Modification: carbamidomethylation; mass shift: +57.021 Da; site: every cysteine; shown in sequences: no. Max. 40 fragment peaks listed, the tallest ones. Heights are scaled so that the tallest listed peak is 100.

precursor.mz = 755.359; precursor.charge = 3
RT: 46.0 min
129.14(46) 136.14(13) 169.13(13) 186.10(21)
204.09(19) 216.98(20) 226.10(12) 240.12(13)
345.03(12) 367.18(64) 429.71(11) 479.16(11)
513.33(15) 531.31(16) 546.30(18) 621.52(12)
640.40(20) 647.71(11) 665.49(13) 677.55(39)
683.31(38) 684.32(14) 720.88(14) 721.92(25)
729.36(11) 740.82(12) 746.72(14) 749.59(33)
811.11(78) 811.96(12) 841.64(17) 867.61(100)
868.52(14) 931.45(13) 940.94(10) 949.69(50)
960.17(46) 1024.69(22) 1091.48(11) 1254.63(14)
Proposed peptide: TDEGKIYQRPFGGMTTDYGK (very high)
PTMs: none
Elemental formula: C99H150N26O33S
Explained intensity: 76%
Bonds covered: 13 of 19
Observed mass: 2263.055 Da
Order not shown by the fragments: P10-M14, T16-D17, G19-K20
Fragment matches: y2 = 204.09, y3 = 367.18, y6 = 684.32, y12++ = 665.49, y13++ = 729.36, y14++ = 811.11, y15++ = 867.61, y16++ = 931.45, y16+++ = 621.52, y17++ = 960.17, y17+++ = 640.40, y18++ = 1024.69, y18+++ = 683.31, y19+++ = 721.92, b2 = 216.98, b5 = 531.31, b9 = 1091.48, b9++ = 546.30, b15++ = 841.64, b17++ = 949.69, y1-H2O = 129.14, y2-H2O = 186.10, precursor-H2O+++ = 749.59, imm Y = 136.14

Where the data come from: Taxon: Methylorubrum extorquens PA1. Sample details: strain: PA1; material: bacterial cells. Protease used: trypsin. Acquisition details: instrument Orbitrap Fusion, fragmentation HCD. Expect fragment mass errors of up to 0.5 m/z.